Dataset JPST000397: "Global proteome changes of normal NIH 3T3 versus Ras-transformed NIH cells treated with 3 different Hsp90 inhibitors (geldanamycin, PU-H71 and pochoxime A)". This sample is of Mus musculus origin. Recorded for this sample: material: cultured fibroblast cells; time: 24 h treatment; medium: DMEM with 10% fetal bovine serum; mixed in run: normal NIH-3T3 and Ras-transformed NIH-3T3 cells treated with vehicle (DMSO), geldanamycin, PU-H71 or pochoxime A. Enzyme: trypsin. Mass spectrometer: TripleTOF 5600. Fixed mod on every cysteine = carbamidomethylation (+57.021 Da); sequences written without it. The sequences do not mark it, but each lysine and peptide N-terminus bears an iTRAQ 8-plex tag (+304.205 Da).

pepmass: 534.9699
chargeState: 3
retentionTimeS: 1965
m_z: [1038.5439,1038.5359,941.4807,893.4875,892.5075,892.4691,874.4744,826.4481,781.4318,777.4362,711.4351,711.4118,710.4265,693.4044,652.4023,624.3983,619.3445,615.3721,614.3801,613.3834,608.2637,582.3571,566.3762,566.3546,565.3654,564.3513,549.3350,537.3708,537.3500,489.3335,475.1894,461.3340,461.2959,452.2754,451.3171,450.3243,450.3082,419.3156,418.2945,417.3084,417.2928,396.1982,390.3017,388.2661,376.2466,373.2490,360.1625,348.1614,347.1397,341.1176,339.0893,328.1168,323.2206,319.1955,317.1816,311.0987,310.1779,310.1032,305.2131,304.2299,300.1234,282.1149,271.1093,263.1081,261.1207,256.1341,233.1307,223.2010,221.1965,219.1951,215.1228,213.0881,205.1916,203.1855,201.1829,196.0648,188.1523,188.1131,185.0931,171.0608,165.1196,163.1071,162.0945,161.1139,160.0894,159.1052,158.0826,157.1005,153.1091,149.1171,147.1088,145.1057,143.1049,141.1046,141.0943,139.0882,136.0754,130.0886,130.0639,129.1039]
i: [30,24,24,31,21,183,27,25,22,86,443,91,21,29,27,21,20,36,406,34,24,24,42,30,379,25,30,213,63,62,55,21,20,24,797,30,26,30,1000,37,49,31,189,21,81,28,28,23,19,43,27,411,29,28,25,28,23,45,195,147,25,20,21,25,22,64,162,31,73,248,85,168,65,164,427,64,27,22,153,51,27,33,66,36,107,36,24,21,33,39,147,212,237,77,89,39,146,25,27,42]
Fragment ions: {"y1 +K": 451.3171, "y2 +Y": 614.3801, "y3 +P": 711.4351, "y4 +D": 826.4481, "y5 +D": 941.4807, "y6 +P": 1038.5439, "b1 +L": 418.2945, "b2 +F": 565.3654, "b4 +PD": 777.4362, "b5 +D": 892.4691, "b5-H2O": 874.4744, "a1": 390.3017, "a2": 537.3708, "int. PD-CO": 185.0931, "int. PD": 213.0881, "int. PY": 261.1207, "imm Y": 136.0754, "whole tag": 305.2131}
Likeliest peptide: LFPDDPYK
Match confidence: very strong
Modified residues: only the fixed ones
Chemical formula: C62[13C]14H115N15[15N]2O20
Error: -2.2 ppm
Matched intensity: 48%
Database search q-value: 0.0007
Source protein: Glutathione S-transferase omega-1 (Gsto1, O09131)
Organism: Mus musculus
Order not shown by the fragments: none